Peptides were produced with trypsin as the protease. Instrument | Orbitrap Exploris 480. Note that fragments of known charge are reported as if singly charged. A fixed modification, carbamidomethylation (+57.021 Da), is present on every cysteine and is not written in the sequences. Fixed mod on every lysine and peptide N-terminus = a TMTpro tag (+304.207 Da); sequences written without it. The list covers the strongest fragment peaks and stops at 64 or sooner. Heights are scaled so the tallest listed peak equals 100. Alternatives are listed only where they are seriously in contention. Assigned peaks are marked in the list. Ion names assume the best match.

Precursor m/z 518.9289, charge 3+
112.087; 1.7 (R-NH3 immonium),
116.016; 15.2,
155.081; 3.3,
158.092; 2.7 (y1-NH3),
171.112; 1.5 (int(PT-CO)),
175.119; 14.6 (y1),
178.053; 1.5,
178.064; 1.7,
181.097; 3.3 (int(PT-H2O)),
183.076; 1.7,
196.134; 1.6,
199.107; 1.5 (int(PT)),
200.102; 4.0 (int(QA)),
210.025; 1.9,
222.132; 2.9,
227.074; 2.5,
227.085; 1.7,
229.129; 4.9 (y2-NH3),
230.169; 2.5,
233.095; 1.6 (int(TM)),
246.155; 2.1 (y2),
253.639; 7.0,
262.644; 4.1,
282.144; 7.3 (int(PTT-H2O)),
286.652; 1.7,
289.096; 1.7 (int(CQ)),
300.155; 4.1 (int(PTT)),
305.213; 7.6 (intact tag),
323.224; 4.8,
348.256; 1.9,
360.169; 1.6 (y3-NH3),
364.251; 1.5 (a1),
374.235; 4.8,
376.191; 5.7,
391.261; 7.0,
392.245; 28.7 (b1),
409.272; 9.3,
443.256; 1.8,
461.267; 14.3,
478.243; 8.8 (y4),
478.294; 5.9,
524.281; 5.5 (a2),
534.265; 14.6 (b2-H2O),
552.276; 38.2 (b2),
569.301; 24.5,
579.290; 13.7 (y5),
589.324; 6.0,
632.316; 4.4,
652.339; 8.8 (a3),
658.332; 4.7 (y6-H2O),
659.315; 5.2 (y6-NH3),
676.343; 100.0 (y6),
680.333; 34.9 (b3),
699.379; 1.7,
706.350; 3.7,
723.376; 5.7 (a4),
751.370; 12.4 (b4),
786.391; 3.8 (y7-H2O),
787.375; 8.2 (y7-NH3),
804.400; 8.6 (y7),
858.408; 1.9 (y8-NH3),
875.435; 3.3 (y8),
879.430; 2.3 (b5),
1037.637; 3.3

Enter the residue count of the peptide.
Residue count: 11.

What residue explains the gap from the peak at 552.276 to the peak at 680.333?
Subtraction gives 128.057, which matches the residue mass of glutamine (Q) (128.059).

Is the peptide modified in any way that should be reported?
No, none to report.

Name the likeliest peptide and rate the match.
SCQAQPTTMAR (near certain, 99%)